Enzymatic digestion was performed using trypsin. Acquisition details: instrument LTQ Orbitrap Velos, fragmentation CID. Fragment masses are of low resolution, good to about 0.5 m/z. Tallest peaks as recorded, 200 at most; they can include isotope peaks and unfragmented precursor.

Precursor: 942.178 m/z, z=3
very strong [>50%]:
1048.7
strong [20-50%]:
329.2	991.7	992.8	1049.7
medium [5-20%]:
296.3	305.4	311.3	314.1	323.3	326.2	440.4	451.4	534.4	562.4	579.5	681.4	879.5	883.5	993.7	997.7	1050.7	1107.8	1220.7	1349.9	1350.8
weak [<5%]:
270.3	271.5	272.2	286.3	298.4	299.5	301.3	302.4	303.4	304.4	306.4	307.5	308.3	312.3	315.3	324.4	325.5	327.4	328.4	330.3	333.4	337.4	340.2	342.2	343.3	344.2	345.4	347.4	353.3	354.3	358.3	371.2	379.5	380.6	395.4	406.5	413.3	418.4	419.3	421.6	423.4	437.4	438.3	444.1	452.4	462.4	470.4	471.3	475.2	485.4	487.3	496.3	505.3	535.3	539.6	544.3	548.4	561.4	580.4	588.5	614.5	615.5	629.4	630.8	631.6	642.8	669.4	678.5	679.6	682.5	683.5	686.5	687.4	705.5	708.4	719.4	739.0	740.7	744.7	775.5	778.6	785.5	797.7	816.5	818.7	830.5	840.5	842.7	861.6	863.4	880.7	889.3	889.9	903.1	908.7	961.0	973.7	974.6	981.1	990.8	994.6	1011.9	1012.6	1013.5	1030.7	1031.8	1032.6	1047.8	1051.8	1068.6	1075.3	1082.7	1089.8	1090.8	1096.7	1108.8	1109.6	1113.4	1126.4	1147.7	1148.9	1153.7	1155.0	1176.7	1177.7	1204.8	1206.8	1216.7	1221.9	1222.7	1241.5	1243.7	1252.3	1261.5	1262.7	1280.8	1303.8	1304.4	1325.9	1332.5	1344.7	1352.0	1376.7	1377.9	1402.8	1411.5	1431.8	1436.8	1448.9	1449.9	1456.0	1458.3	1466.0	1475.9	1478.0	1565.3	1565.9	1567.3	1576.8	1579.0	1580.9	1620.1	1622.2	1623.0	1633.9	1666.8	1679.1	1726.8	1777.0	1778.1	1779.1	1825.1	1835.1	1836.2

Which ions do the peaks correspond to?
| m/z | ion |
|---|---|
| 451.4 | y1 +K(itraq8) |
| 579.5 | y2 +Q |
| 678.5 | y3 +V |
| 991.7 | y6 +PDT |
| 1048.7 | y7 +G |
| 1147.7 | y8 +V |
| 1204.8 | y9 +G |
| 631.6 | y10²⁺ +G |
| 1376.7 | y11 +D |
| 406.5 | b1 +(itraq8)-T |
| 534.4 | b2 +Q |
| 681.4 | b3 +F |
| 879.5 | b5 +PT |
| 1107.8 | b7 +LD |
| 1220.7 | b8 +I |
| 1349.9 | b9 +E |
| 1448.9 | b10 +V |
| 1777.0 | b14 |
| 561.4 | y2-H2O |
| 1030.7 | y7-H2O |
| 452.4 | y1 isotope |
| 535.3 | b2 isotope |
| 580.4 | y2 isotope |
| 682.5 | b3 isotope |
| 1049.7 | y7 isotope |
| 1108.8 | b7 isotope |
| 1148.9 | y8 isotope |
| 1221.9 | b8 isotope |
| 1778.1 | b14 isotope |

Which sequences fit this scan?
{"(itraq8)-TQFPTLDIEVDGGVGPDTVQK(itraq8)": 0.99}

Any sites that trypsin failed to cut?
No missed cleavages.

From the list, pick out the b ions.
b1, b2, b3, b5, b7, b8, b9, b10 and b14.

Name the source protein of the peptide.
Ribulose-phosphate 3-epimerase (Rpe, A0A8I6GEB4, Rattus norvegicus), residues 196 to 216.

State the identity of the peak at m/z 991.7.
What appears at m/z 991.7 is y6, namely the last 6 residues (PDTVQK), charge 1+.